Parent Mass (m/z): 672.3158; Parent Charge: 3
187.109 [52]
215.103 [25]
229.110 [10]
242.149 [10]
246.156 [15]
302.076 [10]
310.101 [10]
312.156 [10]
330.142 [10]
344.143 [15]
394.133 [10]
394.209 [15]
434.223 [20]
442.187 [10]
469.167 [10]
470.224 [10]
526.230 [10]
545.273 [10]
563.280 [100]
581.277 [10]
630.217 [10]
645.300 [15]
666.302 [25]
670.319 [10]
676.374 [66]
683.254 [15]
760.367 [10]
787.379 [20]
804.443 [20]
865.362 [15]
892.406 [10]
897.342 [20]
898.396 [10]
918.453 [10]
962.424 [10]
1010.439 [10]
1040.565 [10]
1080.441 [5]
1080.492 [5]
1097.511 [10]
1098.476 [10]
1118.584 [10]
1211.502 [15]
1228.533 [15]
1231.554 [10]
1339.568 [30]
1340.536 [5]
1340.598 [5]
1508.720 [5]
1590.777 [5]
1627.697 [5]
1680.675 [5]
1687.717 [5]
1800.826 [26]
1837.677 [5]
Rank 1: DVEESAHELSNQIESTAR
Confidence in the match: almost certain
Alternatives: none close
PTMs: none | Calculated monoisotopic mass: 2013.9239 Da | Intensity explained: 65% | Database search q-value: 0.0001 | Measured neutral mass: 2013.926 Da | Order not fixed by the main ion series: D1-V2, E4-E8, S15-T16, A17-R18
Peak identities: 563.280 = y5 | 676.374 = y6 | 187.109 = a2 | 1339.568 = b12 | 1800.826 = y16 | 215.103 = b2 | 666.302 = p-H2O^3+ | 434.223 = y4 | 787.379 = y7-NH3 | 804.443 = y7 | 897.342 = b8 | 246.156 = y2 | 344.143 = b3 | 394.209 = y7-NH3^2+ | 1211.502 = b11 | 242.149 = internal QI | 330.142 = internal SNQ | 545.273 = y5-H2O | 892.406 = y16-NH3^2+ | 918.453 = y8 | 1010.439 = b9 | 1097.511 = b10 | 1118.584 = y10

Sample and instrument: In terms of species, the sample is from Arabidopsis thaliana. Digest: trypsin. Instrument of acquisition: TripleTOF 5600.